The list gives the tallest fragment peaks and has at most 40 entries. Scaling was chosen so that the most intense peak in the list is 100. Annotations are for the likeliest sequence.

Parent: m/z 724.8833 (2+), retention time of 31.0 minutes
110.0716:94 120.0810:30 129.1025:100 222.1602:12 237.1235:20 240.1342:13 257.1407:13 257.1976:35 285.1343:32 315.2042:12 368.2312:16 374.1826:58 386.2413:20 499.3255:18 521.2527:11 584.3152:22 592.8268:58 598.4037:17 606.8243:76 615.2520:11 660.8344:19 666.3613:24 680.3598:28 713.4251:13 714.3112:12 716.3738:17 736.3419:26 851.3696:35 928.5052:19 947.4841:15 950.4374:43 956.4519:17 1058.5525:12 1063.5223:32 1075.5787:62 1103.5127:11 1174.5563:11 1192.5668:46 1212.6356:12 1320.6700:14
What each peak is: 237.1235 [y2 +FA]; 374.1826 [y3 +H]; 521.2527 [y4 +F]; 736.3419 [y6 +TN]; 851.3696 [y7 +D]; 950.4374 [y8 +V]; 1063.5223 [y9 +I]; 1192.5668 [y10 +E]; 1320.6700 [y11 +K]; 660.8344 [y11++]; 257.1976 [b2 +KK]; 386.2413 [b3 +E]; 499.3255 [b4 +I]; 713.4251 [b6 +VD]; 928.5052 [b8 +TN]; 1075.5787 [b9 +F]; 1212.6356 [b10 +H]; 606.8243 [b10++]; 680.3598 [b11++ +F]; 1174.5563 [y10-H2O]; 368.2312 [b3-H2O]; 1058.5525 [b9-NH3]; 716.3738 [p-NH3++]; 257.1407 [FH-CO internal]; 285.1343 [FH internal]; 110.0716 [H immonium]; 120.0810 [F immonium]
Top hit: KKEIVDTNFHFA (firm, 99%)
Modified residues: none; Elemental formula: C67H101N17O19; Theoretical neutral mass: 1447.7460 Da; Precursor error: +4.2 ppm; Intensity explained: 71%; Bonds covered: 10 of 11; Source protein: Plasminogen activator inhibitor 1 RNA-binding protein (LOC103511418, A0A1S3D683); Neutral mass: 1447.752 Da

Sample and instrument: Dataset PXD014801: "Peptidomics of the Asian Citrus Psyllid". Species sampled: Diaphorina citri. Undigested sample; no protease applied. The data come from Orbitrap Fusion Lumos.